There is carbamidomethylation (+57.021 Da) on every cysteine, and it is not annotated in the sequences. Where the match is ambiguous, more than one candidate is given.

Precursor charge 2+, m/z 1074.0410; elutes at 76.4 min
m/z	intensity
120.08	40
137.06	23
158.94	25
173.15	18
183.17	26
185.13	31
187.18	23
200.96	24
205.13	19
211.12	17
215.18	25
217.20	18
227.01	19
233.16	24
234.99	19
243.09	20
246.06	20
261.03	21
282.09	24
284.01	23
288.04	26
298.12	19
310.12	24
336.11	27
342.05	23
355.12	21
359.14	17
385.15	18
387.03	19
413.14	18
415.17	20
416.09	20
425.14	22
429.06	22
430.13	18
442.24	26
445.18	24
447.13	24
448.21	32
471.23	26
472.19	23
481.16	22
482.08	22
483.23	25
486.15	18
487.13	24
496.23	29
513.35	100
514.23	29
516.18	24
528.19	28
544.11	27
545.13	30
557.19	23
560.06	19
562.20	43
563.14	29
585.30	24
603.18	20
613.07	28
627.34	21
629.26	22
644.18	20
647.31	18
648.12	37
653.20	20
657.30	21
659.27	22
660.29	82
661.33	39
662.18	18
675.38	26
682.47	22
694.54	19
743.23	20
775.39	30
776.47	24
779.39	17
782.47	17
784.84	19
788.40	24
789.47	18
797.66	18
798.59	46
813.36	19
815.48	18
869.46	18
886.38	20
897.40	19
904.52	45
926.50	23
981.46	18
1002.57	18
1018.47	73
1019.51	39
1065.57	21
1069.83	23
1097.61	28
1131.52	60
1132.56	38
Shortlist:
#1 FGNQDILDILNEDFPQLR, probability 99%
Mass error: -0.9 ppm; Intensity explained: 33%; Cleavages seen: 12 of 17; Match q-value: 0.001; Protein: Putative uncharacterized oxidoreductase YDR541C (YDR541C, Q03049); Residues: 272-289; Organism: Saccharomyces cerevisiae; Residues whose order the peaks leave open: F1-G2, N3-Q4, D8-I9, P15-Q16, L17-R18
Peak annotations: b2 (205.13), y2 (288.04), b4 (447.13), y4-17 (496.23), y4 (513.35), y4 isotope (514.23), b5-18 (544.11), b5-17 (545.13), b5 (562.20), a6 (647.31), b6-18 (657.30), y5 (660.29), y5 isotope (661.33), b6 (675.38), y6 (775.39), b7 (788.40), b8-17 or y7-18 (886.38), y7 (904.52), y8 (1018.47), y8 isotope (1019.51), y9 (1131.52), y9 isotope (1132.56)

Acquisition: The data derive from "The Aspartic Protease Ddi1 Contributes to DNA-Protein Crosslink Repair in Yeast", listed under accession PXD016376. The sample is from Saccharomyces cerevisiae. The study asks whether the conserved aspartic protease Ddi1 helps repair DNA-protein crosslinks in budding yeast. Chromatin from yeast lacking WSS1 and DDI1, complemented with either wild-type DDI1 or the protease-dead ddi1-D220A and treated with hydroxyurea, was compared by SILAC proteomics. Experimental condition: material: chromatin fraction. Enzymatic digestion was performed using trypsin. How were the spectra acquired? On Orbitrap Fusion, using HCD. Fragments were measured at unit resolution, so match them within 0.5 m/z.